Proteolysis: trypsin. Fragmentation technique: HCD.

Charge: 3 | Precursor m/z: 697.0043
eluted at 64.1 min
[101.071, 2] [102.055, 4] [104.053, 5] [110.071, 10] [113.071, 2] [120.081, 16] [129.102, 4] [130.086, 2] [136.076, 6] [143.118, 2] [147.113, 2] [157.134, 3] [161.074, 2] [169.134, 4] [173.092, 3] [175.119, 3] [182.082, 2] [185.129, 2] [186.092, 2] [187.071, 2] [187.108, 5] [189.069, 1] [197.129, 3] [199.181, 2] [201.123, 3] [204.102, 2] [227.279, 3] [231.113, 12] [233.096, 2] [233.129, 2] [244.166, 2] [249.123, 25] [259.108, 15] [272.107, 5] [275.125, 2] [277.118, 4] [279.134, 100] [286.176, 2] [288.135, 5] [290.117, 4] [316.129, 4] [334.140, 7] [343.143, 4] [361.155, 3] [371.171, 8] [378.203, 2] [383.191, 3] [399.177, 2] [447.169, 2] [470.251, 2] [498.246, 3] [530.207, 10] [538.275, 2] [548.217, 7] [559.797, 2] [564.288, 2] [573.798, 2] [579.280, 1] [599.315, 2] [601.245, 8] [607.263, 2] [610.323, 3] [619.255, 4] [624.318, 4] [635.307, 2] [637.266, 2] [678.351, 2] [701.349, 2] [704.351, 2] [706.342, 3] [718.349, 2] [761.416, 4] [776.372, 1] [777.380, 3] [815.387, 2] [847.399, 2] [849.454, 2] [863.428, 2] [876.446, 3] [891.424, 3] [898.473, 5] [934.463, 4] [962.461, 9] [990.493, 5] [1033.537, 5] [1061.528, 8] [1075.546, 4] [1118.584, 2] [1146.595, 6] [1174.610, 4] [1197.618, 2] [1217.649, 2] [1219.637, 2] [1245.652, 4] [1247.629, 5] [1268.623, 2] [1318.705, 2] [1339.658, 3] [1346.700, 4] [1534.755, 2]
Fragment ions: 182.082 y1 +Y | 279.134 y2 +P | 378.203 y3 +V | 776.372 y7 | 1268.623 y12 | 1339.658 y13 +A | 277.118 b2 +EF | 334.140 b3 +G | 637.266 b6 +MTA | 259.108 b2-H2O | 316.129 b3-H2O | 447.169 b4-H2O | 548.217 b5-H2O | 619.255 b6-H2O | 847.399 b17-H2O^2+ | 102.055 a1 | 249.123 a2 | 157.134 int. AI-CO | 161.074 int. GM-CO | 169.134 int. VP-CO | 173.092 int. TA | 185.129 int. AI | 189.069 int. GM | 197.129 int. VP | 233.096 int. MT | 272.107 int. GMT-H2O | 275.125 int. HH | 286.176 int. TAI | 290.117 int. GMT | 361.155 int. GMTA | 399.177 int. HGGF | 104.053 imm M | 110.071 imm H | 120.081 imm F | 136.076 imm Y
Match: EFGMTAIANGIAHHGGFVPY (0.90)
Theoretical neutral mass: 2087.9887 Da
Intensity explained: 55%
Cleavages seen: 9 of 19
Stretches of unproven order: E1-F2, M4-A6, N9-H13, H14-F17